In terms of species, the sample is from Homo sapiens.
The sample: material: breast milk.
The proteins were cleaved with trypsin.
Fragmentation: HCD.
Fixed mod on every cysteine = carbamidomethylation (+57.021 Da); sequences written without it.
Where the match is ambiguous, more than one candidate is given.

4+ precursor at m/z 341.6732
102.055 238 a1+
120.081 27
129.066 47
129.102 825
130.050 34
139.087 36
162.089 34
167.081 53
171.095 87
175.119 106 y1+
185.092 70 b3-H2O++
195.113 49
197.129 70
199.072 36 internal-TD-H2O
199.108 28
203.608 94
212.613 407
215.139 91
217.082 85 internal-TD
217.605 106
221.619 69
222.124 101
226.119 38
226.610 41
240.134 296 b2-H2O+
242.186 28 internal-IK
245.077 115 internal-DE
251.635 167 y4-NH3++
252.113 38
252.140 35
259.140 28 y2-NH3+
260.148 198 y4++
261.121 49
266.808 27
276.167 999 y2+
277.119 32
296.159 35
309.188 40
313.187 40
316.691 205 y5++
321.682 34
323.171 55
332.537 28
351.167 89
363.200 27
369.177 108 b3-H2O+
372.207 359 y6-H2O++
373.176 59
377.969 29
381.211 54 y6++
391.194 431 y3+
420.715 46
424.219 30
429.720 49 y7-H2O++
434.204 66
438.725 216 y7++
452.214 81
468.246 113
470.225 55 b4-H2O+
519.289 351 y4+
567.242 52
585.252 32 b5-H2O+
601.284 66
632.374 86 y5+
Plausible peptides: {"EKQ[Deamidated]TDEIKDTR": 0.99}
Modifications: deamidation on Q3
Calculated mass: 1362.6627 Da
Explained intensity: 57%
Bond coverage: 7 of 10
Protein match: Alpha-S1-casein (CSN1S1, P47710)
Location: 58-68
Organism: Homo sapiens
Residues the ladder does not order: E1-T4